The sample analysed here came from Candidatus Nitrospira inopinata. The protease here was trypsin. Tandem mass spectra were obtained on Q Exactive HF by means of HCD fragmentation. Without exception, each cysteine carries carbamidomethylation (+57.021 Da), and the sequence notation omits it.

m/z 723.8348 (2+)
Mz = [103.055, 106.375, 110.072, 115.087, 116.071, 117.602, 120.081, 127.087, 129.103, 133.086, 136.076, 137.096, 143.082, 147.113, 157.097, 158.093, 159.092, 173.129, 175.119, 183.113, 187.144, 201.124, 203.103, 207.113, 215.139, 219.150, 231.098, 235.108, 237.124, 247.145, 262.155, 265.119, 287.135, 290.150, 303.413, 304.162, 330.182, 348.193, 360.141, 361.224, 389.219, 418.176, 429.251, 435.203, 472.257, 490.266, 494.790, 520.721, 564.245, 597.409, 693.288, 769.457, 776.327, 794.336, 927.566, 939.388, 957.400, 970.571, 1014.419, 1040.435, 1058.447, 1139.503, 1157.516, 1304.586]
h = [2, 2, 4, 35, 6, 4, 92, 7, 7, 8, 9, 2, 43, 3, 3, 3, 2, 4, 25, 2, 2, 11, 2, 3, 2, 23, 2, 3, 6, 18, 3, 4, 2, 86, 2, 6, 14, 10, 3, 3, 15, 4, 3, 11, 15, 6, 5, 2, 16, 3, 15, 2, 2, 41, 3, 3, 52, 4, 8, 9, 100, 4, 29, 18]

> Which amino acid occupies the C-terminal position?
Residue: arginine (R).

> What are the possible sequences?
[Carbamyl]-VFVTYTEEMER (highly likely, 90%)

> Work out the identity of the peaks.
115.087 = a1; 120.081 = F immonium; 136.076 = Y immonium; 143.082 = b1; 158.093 = y1-NH3; 173.129 = VT-CO internal; 175.119 = y1; 183.113 = VT-H2O internal; 201.124 = VT internal; 203.103 = TE-CO internal; 219.150 = FV-CO internal; 231.098 = TE internal; 237.124 = TY-CO internal; 247.145 = FV internal; 262.155 = a2; 265.119 = TY internal; 287.135 = y2-NH3; 290.150 = b2; 304.162 = y2; 330.182 = FVT-H2O internal; 348.193 = FVT internal; 360.141 = TEE internal; 361.224 = a3; 389.219 = b3; 418.176 = y3-NH3; 435.203 = y3; 472.257 = b4-H2O; 490.266 = b4; 520.721 = y8-H2O 2+; 564.245 = y4; 693.288 = y5; 776.327 = y6-H2O; 794.336 = y6; 939.388 = y7-H2O; 957.400 = y7; 1040.435 = y8-H2O; 1058.447 = y8; 1139.503 = y9-H2O; 1157.516 = y9; 1304.586 = y10